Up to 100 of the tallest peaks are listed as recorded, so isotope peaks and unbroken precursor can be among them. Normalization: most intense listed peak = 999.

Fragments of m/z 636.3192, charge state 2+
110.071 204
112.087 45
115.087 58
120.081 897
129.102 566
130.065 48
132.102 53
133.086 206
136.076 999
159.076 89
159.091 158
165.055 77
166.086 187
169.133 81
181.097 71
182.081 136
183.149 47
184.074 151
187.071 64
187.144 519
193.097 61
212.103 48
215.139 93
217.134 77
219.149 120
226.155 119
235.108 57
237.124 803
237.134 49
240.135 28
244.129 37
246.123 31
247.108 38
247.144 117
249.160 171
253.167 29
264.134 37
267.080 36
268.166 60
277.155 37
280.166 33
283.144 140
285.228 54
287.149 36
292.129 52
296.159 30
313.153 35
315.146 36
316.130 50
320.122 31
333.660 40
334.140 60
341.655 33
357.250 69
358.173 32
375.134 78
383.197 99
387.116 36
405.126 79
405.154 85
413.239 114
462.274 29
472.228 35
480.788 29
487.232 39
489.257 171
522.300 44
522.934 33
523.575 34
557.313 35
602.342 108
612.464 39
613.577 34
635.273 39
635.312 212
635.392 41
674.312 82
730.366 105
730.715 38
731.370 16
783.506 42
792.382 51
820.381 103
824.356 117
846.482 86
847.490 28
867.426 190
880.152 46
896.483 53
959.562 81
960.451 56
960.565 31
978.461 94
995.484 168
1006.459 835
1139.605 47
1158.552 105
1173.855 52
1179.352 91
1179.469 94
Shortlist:
  IYQHRFNFF 99%
Modified residues: none; Formula: C63H82N16O13; Bonds covered: 6 of 8; Protein match: YTH domain-containing family protein 1 (YTHDF1, Q9BYJ9); Taxon: Homo sapiens
Annotation: 136.08: immonium Y | 120.08: immonium F | 110.07: immonium H | 867.43: y6 | 166.09: y1 | 249.16: a2 | 995.48: y7 | 1158.55: y8 | 730.37: y5 | 978.46: y7-NH3 | 112.09: immonium R-NH3 | 277.16: b2 | 313.15: y2 | 731.37: y5+i

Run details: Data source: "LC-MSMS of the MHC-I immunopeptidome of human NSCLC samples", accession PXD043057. The sample is from Homo sapiens. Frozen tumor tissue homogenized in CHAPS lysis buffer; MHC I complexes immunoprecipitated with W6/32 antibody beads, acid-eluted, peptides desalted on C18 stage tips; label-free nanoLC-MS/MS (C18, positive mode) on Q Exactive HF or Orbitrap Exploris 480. Measurement was carried out with no protease digestion.